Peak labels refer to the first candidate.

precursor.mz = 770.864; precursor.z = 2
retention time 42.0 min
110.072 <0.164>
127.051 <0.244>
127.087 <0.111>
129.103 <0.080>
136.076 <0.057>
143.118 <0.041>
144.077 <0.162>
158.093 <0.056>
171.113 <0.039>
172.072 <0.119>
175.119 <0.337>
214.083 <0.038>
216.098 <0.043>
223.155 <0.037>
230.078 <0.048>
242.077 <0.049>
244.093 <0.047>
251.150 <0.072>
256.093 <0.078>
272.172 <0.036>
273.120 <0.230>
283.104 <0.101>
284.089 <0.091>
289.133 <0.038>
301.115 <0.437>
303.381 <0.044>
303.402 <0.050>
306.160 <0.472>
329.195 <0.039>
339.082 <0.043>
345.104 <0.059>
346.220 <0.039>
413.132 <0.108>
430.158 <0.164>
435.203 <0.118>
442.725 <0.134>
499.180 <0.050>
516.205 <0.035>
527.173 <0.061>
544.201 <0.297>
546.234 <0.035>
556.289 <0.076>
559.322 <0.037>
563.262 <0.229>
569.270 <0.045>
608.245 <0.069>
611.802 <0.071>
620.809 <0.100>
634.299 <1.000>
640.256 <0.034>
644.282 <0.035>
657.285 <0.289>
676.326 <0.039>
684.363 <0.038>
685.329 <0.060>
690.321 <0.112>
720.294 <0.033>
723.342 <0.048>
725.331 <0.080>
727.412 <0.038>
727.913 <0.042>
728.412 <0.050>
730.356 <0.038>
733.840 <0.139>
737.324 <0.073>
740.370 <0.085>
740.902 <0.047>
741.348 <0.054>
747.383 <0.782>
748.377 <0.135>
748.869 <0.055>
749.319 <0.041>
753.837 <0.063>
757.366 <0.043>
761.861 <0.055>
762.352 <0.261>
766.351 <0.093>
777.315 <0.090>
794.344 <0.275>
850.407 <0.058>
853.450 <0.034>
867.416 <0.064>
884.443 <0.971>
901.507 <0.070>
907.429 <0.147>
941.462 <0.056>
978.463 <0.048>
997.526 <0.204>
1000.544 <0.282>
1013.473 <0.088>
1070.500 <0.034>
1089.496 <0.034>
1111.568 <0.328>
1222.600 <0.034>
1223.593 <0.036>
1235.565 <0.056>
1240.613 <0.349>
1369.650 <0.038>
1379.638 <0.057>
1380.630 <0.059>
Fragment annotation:
ion	m/z
imm. H	110.072
a1	144.077
y1-NH3	158.093
b1	172.072
y1	175.119
int EN-CO	216.098
int LH-CO	223.155
int EN	244.093
int LH	251.150
a2	273.120
b2-H2O	283.104
b2-NH3	284.089
y2-NH3	289.133
b2	301.115
y2	306.160
b3-NH3	413.132
b3	430.158
y3	435.203
y7 2+	442.725
a4	516.205
b4-NH3	527.173
b4	544.201
y4-NH3	546.234
y9 2+	556.289
y4	563.262
y10-H2O 2+	611.802
y10 2+	620.809
y5	634.299
b5-NH3	640.256
b5	657.285
y11-H2O 2+	676.326
y11 2+	685.329
y6-NH3	730.356
y6	747.383
parent-H2O 2+	761.861
parent-NH3 2+	762.352
a6	766.351
b6-NH3	777.315
b6	794.344
y7-NH3	867.416
y7	884.443
b7	907.429
b8	978.463
y8	997.526
b9-NH3	1089.496
y9	1111.568
y10-H2O	1222.600
y10-NH3	1223.593
b10	1235.565
y10	1240.613
y11	1369.650
Match: [+57.0215]-NEENLHIAQEMR
Estimated confidence: 0.75
Next best: anything else, probability 0.25
Observed mass: 1539.713 Da

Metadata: The sample was sourced from Methanococcus maripaludis. The sample: strain: JJ (DSM 2067); genome: CP026606; material: cells; medium: McSe medium. The enzyme used for digestion was trypsin. Instrument = Q Exactive; fragmentation = HCD.